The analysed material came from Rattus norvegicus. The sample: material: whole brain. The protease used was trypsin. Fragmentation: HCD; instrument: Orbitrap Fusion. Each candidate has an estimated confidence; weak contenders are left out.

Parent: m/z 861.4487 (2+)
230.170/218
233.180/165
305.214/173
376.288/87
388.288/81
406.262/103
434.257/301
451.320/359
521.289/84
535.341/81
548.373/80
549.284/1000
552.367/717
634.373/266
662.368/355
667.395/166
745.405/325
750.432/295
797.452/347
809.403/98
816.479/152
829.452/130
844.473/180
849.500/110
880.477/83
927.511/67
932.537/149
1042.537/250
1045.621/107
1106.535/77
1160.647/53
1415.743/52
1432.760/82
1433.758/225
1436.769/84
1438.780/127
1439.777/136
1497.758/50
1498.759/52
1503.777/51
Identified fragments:
y1 +K[TMTpro] 451.320
y2 +T 552.367
y3 +D 667.395
b1 +[TMTpro]-E 434.257
b2 +D 549.284
b3 +I 662.368
b4 +M[Oxidation] 809.403
y2-NH3 535.341
y4-CH4SO 750.432
y5-CH4SO 849.500
b4-CH4SO 745.405
b5-CH4SO 844.473
b7-CH4SO 1106.535
a1 406.262
a2 521.289
a3 634.373
prec-CH4SO++ 829.452
whole tag 305.214
Peptide: [TMTpro]-EDIM[Oxidation]VM[Oxidation]DTK[TMTpro]
Certainty: secure
Lower-ranked matches: none close
Mods: a TMTpro tag on the N-terminus, oxidation on M4, oxidation on M6 and a TMTpro tag on K9; Chemical formula: C60[13C]14H126N12[15N]4O25S2; Monoisotopic mass: 1720.8873 Da; Precursor mass error: -2.6 ppm; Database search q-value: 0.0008; Organism: Rattus norvegicus